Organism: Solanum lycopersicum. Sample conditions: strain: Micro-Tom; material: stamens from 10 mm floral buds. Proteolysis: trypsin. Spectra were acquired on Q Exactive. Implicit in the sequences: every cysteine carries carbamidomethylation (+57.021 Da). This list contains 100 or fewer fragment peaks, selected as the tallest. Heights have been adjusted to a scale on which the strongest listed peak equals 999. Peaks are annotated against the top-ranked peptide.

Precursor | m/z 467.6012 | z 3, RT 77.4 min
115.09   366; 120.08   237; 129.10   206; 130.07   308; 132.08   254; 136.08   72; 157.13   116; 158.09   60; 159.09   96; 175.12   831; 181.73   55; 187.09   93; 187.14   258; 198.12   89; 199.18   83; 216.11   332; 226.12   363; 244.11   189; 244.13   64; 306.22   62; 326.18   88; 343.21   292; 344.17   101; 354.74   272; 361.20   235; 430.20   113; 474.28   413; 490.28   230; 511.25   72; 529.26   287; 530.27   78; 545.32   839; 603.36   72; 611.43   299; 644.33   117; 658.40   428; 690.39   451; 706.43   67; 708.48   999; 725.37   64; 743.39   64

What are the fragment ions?
175.12 -> y1 +R | 361.20 -> y2 +W | 474.28 -> y3 +L | 545.32 -> y4 +A | 658.40 -> y5 +L | 644.33 -> b6 | 743.39 -> b7 +V | 158.09 -> y1-NH3 | 344.17 -> y2-NH3 | 187.14 -> a2 | 430.20 -> int KDEG | 159.09 -> immonium W

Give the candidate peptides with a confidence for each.
TIKDEGVLALWR
Certainty: very strong, 99%

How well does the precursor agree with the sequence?
Using the theoretical m/z of 467.6014, one obtains an error of -0.4 ppm.

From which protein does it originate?
ADP/ATP translocase (LOC101247934, A0A3Q7HCJ1), residues 136 to 147.

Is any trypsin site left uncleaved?
1, on the C-terminal side of K3.